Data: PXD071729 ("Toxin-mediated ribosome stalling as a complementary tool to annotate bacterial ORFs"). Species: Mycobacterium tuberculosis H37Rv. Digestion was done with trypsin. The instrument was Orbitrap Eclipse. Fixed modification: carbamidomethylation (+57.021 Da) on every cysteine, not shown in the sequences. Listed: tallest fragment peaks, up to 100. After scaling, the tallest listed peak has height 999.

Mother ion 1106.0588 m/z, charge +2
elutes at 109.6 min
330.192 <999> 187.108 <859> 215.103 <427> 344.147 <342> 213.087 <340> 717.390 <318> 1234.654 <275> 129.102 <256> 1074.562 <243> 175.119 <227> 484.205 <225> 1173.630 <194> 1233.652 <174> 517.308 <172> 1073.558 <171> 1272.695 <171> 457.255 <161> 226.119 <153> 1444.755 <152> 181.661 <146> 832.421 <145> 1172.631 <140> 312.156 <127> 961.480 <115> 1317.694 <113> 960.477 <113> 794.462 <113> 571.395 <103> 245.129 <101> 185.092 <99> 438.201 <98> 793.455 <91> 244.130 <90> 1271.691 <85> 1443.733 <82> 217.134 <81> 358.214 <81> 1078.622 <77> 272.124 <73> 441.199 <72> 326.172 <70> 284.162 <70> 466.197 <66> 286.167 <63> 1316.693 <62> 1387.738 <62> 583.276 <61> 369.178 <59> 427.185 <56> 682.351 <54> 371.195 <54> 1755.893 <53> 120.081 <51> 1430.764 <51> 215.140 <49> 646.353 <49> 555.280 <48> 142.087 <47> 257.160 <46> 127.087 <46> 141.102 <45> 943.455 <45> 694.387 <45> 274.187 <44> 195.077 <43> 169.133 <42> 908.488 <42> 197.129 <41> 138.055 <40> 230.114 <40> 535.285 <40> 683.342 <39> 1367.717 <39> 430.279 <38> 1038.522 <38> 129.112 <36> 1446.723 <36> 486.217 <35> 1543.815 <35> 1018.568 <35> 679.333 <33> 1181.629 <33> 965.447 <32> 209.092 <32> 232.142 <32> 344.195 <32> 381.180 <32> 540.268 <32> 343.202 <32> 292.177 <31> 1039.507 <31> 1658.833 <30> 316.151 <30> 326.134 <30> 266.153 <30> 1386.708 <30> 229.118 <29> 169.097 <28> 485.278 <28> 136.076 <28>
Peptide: DVELPDVGDVVLQDAESGVVR (high)
PTMs: none
Elemental formula: C94H155N25O36
Mass error: -1.6 ppm
Backbone bonds with an ion: 15 of 20
Protein match: Uncharacterized protein Rv1480 (Rv1480, P9WLX5)
Order not shown by the fragments: D1-V2, L4-V7, G18-V19
Fragment annotation: 129.112 imm(R), 175.119 y1, 187.108 a2, 215.103 b2, 226.119 int. SGV-18, 244.130 int. SGV, 257.160 y2-17, 272.124 int. DVG, 274.187 y2, 312.156 int. PDV, 316.151 a3, 326.134 b3-18, 326.172 int. LPD, 344.147 b3, 369.178 int. PDVG, 371.195 int. VGDV, 430.279 y4, 484.205 int. PDVGD, 517.308 y5, 583.276 int. PDVGDV, 646.353 y6, 717.390 y7, 832.421 y8, 943.455 y9-17, 960.477 y9, 961.480 y9 iso1, 1039.507 b10, 1073.558 y10, 1172.631 y11, 1173.630 y11 iso1, 1233.652 b12-18, 1271.691 y12, 1386.708 y13, 1443.733 y14